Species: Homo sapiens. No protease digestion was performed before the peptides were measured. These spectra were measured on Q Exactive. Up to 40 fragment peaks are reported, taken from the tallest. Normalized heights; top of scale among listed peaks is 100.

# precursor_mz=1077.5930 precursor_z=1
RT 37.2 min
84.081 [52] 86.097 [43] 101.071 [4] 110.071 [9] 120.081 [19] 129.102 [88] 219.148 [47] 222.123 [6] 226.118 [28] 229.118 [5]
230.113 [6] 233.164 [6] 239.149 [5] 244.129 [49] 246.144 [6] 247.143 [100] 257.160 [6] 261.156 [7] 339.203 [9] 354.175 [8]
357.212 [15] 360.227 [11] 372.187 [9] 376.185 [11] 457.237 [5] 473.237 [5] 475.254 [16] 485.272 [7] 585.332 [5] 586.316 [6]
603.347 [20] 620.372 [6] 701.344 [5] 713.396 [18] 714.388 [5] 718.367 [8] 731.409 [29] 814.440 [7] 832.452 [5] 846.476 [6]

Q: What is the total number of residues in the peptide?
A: 9 amino acid residues.

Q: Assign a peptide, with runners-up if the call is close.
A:
1. VFIDKQTNL | 0.99

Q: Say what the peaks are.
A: Imm-K-17 (84.081), Imm-L/I (86.097), Imm-Q (101.071), Imm-F (120.081), a2 (219.148), internal ID (229.118), internal QT (230.113), internal FI-28 (233.164), internal DK (244.129), y2 (246.144), b2 (247.143), internal KQ (257.160), internal FI (261.156), internal IDK (357.212), b3 (360.227), internal DKQ (372.187), internal FID (376.185), y4-18 (457.237), internal DKQT (473.237), b4 (475.254), internal IDKQ (485.272), b5-18 (585.332), b5-17 (586.316), b5 (603.347), y6-17 (701.344), b6-18 (713.396), y6 (718.367), b6 (731.409), b7-18 (814.440), b7 (832.452)

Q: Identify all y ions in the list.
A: y2 and y6.

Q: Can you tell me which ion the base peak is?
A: m/z 247.143: b2, the first 2 residues (VF), charge 1+.

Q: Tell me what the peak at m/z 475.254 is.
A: At m/z 475.254: b4, corresponding to the first 4 residues (VFID), charge 1+.